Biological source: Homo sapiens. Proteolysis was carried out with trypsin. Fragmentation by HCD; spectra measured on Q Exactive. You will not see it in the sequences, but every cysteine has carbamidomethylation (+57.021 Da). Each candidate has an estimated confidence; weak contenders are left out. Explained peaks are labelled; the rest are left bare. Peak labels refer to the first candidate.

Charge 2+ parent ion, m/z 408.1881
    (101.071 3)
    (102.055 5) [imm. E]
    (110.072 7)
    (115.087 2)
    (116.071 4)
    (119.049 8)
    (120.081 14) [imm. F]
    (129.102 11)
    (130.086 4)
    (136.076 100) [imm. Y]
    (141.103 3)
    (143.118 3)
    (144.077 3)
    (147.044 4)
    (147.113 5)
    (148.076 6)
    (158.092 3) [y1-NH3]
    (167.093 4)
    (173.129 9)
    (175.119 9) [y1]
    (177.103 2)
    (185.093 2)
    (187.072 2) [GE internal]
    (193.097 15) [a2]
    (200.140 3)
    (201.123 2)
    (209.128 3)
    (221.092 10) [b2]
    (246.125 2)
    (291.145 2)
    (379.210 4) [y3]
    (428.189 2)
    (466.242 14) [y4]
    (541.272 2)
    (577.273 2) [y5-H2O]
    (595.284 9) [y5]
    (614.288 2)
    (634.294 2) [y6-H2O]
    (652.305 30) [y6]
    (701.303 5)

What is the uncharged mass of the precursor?
814.362 Da. Working: subtract the proton mass 1.00728 from the m/z, then multiply by 2.

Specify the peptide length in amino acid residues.
Number of residues: 7.

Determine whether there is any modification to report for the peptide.
No reportable modification.

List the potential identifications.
{"YGESFGR": "confident, 99%"}

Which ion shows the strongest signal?
At m/z 136.076: imm. Y, corresponding to the immonium ion of tyrosine.

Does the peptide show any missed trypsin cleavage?
Missed cleavages: none.

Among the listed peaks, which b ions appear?
b2.